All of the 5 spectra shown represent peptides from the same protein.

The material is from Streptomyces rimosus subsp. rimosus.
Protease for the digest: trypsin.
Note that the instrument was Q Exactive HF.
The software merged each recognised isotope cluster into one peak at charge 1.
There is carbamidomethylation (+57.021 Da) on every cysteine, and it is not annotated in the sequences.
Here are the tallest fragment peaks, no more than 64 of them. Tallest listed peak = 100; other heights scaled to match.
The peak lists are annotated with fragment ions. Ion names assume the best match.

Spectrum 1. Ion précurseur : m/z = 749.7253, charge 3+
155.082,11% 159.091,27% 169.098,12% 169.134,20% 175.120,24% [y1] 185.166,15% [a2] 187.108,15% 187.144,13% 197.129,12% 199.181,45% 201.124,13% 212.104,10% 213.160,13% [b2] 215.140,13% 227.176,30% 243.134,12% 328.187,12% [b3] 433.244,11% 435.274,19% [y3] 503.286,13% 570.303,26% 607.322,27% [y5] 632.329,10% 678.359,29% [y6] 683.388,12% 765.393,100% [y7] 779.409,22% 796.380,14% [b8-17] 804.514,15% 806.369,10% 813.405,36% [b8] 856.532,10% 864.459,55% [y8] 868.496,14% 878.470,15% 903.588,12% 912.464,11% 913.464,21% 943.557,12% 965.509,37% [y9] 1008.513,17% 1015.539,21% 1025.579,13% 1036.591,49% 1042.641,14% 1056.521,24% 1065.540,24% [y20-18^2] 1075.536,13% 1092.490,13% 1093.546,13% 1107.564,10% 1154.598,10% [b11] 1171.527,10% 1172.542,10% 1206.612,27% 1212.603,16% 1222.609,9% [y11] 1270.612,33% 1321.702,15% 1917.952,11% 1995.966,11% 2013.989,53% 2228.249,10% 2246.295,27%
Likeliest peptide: VLDKDGNAVLEQTVSAGDIFR - 99%

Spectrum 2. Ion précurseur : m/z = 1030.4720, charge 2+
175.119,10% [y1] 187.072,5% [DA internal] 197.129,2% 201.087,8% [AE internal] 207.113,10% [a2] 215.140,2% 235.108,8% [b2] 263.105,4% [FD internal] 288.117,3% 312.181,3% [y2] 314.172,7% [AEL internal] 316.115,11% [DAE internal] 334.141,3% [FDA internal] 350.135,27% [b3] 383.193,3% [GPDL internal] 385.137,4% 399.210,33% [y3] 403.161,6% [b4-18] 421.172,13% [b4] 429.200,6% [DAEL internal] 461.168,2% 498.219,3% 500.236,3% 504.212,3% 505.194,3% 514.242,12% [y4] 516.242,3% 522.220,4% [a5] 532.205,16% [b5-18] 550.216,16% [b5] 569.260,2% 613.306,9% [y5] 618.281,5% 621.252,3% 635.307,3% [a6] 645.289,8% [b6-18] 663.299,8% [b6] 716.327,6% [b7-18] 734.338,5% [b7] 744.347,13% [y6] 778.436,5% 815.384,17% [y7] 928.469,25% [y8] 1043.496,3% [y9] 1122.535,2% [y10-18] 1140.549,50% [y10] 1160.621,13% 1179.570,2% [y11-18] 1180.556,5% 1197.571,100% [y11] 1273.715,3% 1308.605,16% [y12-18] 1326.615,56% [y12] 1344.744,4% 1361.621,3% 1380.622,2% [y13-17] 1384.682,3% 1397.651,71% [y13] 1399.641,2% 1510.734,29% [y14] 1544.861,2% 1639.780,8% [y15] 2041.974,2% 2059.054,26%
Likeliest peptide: SFDAELAEGPDLAMVDSHR - 99%

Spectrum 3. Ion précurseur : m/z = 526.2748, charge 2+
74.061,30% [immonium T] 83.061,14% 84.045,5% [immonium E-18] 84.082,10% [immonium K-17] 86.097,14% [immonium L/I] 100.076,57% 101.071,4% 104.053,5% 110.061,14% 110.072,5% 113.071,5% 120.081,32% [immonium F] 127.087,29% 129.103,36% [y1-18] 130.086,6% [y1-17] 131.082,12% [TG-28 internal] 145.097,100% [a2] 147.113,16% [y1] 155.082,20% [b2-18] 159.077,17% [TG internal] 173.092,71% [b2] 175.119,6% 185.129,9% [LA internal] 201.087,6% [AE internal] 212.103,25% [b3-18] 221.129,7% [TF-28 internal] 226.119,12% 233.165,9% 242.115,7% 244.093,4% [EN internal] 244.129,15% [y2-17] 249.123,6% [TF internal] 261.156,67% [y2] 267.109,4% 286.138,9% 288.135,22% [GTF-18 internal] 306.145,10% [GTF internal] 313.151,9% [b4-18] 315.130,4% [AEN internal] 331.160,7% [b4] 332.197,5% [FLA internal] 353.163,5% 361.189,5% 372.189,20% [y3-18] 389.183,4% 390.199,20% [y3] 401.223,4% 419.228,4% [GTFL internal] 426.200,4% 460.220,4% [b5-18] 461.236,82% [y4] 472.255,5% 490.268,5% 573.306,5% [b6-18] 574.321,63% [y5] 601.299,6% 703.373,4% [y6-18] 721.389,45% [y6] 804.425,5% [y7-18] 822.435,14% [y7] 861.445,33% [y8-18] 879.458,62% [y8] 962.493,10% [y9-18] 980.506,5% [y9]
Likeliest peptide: ATGTFLAENK - 99%

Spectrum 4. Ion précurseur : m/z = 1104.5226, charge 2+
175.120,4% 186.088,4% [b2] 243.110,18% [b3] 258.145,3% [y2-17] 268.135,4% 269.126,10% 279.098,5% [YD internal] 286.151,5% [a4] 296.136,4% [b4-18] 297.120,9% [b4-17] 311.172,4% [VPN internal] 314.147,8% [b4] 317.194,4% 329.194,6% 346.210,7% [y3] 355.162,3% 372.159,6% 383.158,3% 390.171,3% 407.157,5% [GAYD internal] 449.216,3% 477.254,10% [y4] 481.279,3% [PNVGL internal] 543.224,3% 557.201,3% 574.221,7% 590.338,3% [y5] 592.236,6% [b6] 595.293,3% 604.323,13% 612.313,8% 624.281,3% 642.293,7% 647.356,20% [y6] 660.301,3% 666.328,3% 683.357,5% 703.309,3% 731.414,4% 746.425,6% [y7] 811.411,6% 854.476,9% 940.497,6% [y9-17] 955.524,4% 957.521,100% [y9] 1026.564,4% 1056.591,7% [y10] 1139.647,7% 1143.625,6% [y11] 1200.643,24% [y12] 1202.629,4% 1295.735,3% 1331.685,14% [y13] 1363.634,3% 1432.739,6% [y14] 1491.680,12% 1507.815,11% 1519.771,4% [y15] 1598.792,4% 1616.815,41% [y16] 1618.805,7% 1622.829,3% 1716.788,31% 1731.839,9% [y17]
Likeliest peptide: ANGAYDPSTMGSVPNVGLMAQK - 99%

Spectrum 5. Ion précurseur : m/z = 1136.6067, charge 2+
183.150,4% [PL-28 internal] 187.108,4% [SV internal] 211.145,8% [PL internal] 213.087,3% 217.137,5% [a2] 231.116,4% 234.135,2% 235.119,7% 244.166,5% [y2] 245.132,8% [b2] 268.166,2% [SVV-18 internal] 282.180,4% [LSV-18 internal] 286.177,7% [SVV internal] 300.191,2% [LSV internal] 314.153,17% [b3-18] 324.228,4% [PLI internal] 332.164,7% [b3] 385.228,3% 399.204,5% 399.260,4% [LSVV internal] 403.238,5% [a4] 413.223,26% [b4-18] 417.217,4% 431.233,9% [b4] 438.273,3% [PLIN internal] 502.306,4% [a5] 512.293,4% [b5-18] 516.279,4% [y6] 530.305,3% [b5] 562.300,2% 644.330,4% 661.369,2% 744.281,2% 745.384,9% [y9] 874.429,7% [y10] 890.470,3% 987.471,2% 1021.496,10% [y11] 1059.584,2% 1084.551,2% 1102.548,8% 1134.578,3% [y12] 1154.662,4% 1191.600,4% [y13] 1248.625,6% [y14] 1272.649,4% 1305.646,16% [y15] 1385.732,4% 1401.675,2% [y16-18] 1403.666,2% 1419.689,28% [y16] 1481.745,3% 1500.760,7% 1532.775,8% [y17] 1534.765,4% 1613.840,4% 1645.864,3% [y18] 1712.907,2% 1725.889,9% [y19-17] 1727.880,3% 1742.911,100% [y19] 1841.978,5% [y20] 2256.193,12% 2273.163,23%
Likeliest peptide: MLSVVPLINGGGLFETGAGGSAPK - 99%

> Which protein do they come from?
Isocitrate dehydrogenase [NADP] (icd2, A0ABY3ZAJ5).

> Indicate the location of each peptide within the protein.
SFDAELAEGPDLAMVDSHR (316-334), ANGAYDPSTMGSVPNVGLMAQK (393-414), VLDKDGNAVLEQTVSAGDIFR (435-455), MLSVVPLINGGGLFETGAGGSAPK (563-586), ATGTFLAENK (634-643).

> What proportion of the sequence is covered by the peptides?
13% of the protein: 96 of 740 residues.